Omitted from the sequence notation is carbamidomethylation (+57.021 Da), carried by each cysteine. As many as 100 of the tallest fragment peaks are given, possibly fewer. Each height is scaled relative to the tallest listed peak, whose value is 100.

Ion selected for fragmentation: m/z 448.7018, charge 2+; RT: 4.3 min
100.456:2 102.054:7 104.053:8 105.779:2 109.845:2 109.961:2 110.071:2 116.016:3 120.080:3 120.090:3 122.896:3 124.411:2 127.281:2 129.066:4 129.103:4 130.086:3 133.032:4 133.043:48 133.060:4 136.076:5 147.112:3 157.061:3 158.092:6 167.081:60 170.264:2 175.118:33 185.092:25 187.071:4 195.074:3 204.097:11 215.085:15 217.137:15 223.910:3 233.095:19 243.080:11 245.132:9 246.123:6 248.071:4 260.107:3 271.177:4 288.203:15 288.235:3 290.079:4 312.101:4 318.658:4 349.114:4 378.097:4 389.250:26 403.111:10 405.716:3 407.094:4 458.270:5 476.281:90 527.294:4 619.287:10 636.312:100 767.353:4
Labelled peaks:
* 102.054 = a1
* 104.053 = immonium M
* 133.043 = immonium C(cam)
* 158.092 = y1-NH3
* 175.118 = y1
* 233.095 = a2
* 243.080 = b2-H2O
* 248.071 = CS internal
* 271.177 = y2-NH3
* 288.203 = y2
* 318.658 = y5++
* 349.114 = CST internal
* 389.250 = y3
* 403.111 = b3-H2O
* 458.270 = y4-H2O
* 476.281 = y4
* 619.287 = y5-NH3
* 636.312 = y5
* 767.353 = y6
Candidate sequences:
  EMCSTLR (0.99)
Monoisotopic mass: 895.3892 Da; Mass error: -0.1 ppm; Cleavages seen: 6 of 6; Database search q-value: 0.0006; Precursor neutral mass: 895.389 Da

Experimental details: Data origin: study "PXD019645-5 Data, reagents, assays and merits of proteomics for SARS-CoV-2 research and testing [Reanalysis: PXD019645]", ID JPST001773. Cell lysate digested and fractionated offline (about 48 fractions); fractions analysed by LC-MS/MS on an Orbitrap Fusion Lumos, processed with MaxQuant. Proteins were cut into peptides with trypsin. The instrument in this experiment was Orbitrap Fusion Lumos.